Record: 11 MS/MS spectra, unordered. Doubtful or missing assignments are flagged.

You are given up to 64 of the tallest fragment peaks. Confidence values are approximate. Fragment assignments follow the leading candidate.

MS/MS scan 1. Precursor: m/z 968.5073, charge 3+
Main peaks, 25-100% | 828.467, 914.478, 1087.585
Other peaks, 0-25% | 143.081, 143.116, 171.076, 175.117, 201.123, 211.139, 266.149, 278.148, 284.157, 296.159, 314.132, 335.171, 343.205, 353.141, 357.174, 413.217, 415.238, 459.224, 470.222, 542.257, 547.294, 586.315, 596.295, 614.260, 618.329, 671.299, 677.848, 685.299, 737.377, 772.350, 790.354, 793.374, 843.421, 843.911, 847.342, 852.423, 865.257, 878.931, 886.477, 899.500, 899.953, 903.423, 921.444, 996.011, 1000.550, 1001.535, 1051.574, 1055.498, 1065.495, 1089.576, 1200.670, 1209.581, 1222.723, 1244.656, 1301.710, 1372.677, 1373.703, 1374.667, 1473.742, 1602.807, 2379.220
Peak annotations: -
Proposed peptides: unknown
Measured neutral mass: 2902.500 Da

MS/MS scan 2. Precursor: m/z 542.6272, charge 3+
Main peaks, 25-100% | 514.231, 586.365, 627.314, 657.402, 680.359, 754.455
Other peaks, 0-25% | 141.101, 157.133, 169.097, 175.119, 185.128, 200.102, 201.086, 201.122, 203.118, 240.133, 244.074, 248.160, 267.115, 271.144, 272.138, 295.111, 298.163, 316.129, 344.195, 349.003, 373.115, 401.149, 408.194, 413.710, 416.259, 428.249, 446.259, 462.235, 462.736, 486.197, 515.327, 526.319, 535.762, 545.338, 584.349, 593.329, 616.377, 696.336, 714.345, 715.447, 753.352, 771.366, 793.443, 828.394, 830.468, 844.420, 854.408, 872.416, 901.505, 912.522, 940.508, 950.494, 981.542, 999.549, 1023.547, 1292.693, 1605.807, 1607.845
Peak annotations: [(754.455, "y7"), (514.231, "b5"), (657.402, "y6"), (627.314, "b6"), (586.365, "y5"), (771.366, "b8"), (446.259, "y13 3+"), (872.416, "b9"), (401.149, "b4"), (714.345, "b7"), (515.327, "y4"), (844.420, "a9"), (696.336, "b7-H2O"), (175.119, "y1"), (169.097, "int PA"), (854.408, "b9-H2O"), (141.101, "int PA-CO"), (201.122, "int LS"), (416.259, "y3"), (981.542, "y10-H2O"), (240.133, "int PAA"), (999.549, "y10"), (912.522, "y9"), (753.352, "b8-H2O")]
Proposed peptides: {"M(ox)AAE(-h2o)ILSGTPAAVQLR": "high, 85%"}
Theoretical neutral mass: 1624.8607 Da; Precursor mass error: -0.6 ppm; Bond coverage: 12 of 15; Protein: Podocin (NPHS2, Q9NP85); Measured neutral mass: 1624.860 Da

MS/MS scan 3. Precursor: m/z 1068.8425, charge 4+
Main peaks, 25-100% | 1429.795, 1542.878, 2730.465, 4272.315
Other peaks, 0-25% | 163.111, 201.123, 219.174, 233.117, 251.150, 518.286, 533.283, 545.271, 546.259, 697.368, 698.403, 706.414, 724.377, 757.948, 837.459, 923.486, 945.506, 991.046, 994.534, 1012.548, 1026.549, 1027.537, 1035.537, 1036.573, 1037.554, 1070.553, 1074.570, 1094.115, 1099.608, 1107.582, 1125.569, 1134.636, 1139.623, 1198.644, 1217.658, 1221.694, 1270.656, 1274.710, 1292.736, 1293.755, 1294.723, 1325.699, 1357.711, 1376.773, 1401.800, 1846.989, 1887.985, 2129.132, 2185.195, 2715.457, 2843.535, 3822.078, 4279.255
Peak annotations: -
Proposed peptides: no reliable match
Measured neutral mass: 4271.341 Da

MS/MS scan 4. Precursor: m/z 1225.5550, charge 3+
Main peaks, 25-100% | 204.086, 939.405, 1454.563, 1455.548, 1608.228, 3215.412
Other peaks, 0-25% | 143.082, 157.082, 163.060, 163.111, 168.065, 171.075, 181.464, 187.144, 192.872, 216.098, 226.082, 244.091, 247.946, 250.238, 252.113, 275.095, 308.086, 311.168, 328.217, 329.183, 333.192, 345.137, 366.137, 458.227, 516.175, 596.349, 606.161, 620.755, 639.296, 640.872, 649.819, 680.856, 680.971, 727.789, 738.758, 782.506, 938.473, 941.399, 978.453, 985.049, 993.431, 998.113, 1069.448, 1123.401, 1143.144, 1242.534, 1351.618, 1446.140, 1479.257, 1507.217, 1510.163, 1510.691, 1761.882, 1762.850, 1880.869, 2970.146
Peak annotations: [(1454.563, "y11"), (3215.412, "y29"), (939.405, "y7"), (1608.228, "y29 2+"), (244.091, "int NE"), (458.227, "b4"), (727.789, "y11 2+"), (216.098, "y3-NH3 2+"), (311.168, "b3-H2O"), (333.192, "y2"), (516.175, "int PC(cam)EE"), (1242.534, "y20-H2O 2+"), (329.183, "b3"), (226.082, "int NE-H2O"), (187.144, "a2"), (639.296, "b6-NH3")]
Proposed peptides: {"ITNEPTGGSGVTGNC(cam)PHLLEAIPC(cam)EEPAC(cam)YDWK as its M+2 isotope": "low, 60%"}
Measured neutral mass: 3673.643 Da (M+2 peak)

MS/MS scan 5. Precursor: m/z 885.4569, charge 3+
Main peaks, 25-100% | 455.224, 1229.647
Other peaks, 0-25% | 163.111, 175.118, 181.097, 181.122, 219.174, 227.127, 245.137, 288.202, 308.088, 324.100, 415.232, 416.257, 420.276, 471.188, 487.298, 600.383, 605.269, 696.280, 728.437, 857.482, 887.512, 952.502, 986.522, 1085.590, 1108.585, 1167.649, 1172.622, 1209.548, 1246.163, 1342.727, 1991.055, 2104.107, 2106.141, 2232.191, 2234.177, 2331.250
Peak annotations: -
Proposed peptides: none found
Measured neutral mass: 2653.349 Da

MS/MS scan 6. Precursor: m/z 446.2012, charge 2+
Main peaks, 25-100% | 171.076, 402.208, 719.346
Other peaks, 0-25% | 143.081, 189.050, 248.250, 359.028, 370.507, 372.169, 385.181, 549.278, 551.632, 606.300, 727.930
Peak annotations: [(402.208, "y4"), (719.346, "y7"), (171.076, "int P(ox)G"), (606.300, "y6"), (549.278, "y5"), (143.081, "int P(ox)G-CO"), (385.181, "y4-NH3")]
Proposed peptides: {"GDP(ox)GFP(ox)GGR": "moderate, 75%"}
Measured neutral mass: 890.388 Da

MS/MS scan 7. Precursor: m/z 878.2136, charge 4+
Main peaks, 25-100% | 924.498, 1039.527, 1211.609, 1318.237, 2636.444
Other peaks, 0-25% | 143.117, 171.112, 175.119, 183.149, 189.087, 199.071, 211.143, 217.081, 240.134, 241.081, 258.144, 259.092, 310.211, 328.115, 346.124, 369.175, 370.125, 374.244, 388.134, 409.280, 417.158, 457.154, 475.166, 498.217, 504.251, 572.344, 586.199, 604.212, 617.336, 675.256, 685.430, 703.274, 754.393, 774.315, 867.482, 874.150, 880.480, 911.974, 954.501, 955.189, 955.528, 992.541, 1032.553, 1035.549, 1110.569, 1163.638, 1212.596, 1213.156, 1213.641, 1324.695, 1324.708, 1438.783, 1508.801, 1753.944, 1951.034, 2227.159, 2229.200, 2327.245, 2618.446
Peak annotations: [(924.498, "y8"), (1039.527, "y9"), (1211.609, "y11"), (1318.237, "y24 2+"), (754.393, "y6"), (1951.034, "y18"), (171.112, "b2"), (1110.569, "y10"), (2227.159, "y20"), (259.092, "int EE"), (217.081, "int SE"), (955.528, "y26 3+ M+1"), (504.251, "y4"), (310.211, "int VPL"), (143.117, "a2"), (617.336, "y5"), (2618.446, "y24-NH3"), (1032.553, "y19 2+"), (346.124, "int SEE"), (388.134, "int EEE"), (1163.638, "y21 2+"), (774.315, "b7"), (409.280, "int VPLV"), (211.143, "int PL"), (1508.801, "y14"), (258.144, "b3"), (189.087, "int SE-CO"), (241.081, "int EE-H2O"), (685.430, "int PLVVYL"), (911.974, "y17 2+"), (370.125, "int EEE-H2O"), (240.134, "b3-H2O"), (1213.156, "y22 2+"), (1324.695, "y12"), (475.166, "int SEEE"), (955.189, "y26 3+"), (199.071, "int SE-H2O"), (572.344, "int PLVVY"), (183.149, "int PL-CO"), (867.482, "y7"), (369.175, "b4-H2O"), (417.158, "int ASEE"), (175.119, "y1"), (498.217, "b5-H2O"), (328.115, "int SEE-H2O")]
Proposed peptides: {"VASEEEEVPLVVYLKENAALLTAN(deam)GLHLSQNR as its M+2 isotope": "high, 90%"}
Theoretical neutral mass: 3506.8257 Da; Bond coverage: 22 of 31; Protein: Synaptopodin (SYNPO, Q8N3V7); Measured neutral mass: 3508.825 Da (M+2 peak)

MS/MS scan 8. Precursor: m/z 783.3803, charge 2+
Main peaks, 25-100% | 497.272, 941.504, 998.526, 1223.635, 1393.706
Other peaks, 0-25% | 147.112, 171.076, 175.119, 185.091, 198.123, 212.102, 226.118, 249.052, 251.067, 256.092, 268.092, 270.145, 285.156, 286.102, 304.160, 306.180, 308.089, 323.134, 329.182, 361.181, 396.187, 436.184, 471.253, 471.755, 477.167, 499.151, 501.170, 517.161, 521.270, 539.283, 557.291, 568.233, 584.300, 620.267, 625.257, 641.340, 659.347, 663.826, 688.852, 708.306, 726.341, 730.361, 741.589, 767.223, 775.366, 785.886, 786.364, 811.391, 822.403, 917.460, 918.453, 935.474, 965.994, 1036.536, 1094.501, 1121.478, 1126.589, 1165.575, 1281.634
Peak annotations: [(1393.706, "y14"), (998.526, "y10"), (941.504, "y9"), (1223.635, "y12"), (175.119, "y1"), (226.118, "int PQ"), (171.076, "int P(ox)G"), (396.187, "int P(ox)GPQ"), (1126.589, "y11"), (286.102, "b3"), (304.160, "y2"), (268.092, "b3-H2O"), (625.257, "b7"), (568.233, "b6"), (198.123, "int PQ-CO"), (361.181, "y3"), (471.755, "y9 2+ M+1"), (471.253, "y9 2+")]
Proposed peptides: {"GDP(ox)GPQGP(ox)P(ox)GLALGER": "moderate, 75%"}
Measured neutral mass: 1564.746 Da

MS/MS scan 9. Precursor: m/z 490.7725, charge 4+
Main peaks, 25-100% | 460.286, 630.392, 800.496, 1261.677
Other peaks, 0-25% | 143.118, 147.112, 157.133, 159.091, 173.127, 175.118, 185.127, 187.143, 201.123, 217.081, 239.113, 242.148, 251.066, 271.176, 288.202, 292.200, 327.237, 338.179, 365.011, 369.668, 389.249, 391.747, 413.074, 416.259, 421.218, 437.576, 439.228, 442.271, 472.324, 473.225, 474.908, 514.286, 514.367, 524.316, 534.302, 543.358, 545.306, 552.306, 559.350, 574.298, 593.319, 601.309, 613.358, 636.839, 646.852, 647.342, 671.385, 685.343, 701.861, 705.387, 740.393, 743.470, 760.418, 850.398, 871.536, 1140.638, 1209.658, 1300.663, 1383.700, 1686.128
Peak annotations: -
Proposed peptides: unassigned
Measured neutral mass: 1959.061 Da

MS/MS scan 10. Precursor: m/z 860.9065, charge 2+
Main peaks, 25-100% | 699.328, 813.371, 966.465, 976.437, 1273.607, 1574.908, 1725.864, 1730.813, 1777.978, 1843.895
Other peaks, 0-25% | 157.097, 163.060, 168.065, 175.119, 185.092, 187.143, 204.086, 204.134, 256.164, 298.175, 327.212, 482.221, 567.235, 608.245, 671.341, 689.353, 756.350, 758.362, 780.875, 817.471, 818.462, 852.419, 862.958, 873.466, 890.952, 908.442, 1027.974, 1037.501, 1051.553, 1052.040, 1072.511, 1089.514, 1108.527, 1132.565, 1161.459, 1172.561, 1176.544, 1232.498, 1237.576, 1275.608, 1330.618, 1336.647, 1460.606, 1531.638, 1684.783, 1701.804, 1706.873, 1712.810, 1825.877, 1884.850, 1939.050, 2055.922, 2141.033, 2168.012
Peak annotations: [(1330.618, "y12"), (482.221, "y4"), (1172.561, "y10"), (758.362, "y6"), (204.134, "y2")]
Proposed peptides: {"FATASADGQ(deam)IYIYDGK": "low, 40%"}
Measured neutral mass: 1719.798 Da

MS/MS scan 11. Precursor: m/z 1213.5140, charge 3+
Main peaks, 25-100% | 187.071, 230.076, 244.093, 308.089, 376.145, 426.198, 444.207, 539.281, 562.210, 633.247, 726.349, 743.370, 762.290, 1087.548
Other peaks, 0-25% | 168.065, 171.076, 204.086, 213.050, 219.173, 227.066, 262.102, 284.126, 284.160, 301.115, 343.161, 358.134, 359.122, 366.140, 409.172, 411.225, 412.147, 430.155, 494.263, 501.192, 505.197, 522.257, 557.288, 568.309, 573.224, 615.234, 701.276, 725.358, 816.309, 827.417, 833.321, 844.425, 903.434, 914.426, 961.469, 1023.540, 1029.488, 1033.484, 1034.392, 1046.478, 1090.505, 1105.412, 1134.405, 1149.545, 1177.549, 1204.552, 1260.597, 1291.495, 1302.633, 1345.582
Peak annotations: [(244.093, "b2"), (227.066, "b2-NH3"), (1345.582, "y23-NH3 2+")]
Proposed peptides: {"ENENGEEEEEEAEFGEEDLFHQQGDPRTTSR as its M+1 isotope": "low, 40%", "C(cam)C(cam)C(cam)TASSNLNC(cam)YYYESRC(cam)C(cam)RNTIITFHK": "very low, 10%", "ENEN(deam)GEEEEEEAEFGEEDLFHQQGDPRTTSR": "very low, 5%"}
Measured neutral mass: 3637.520 Da (M+1 peak)

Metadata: Sample species: Homo sapiens. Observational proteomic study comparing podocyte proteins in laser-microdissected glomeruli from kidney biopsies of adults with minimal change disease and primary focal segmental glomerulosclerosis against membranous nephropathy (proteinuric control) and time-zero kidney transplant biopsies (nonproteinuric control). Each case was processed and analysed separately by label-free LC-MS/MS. The digestion used trypsin. The instrument in this experiment was Q Exactive.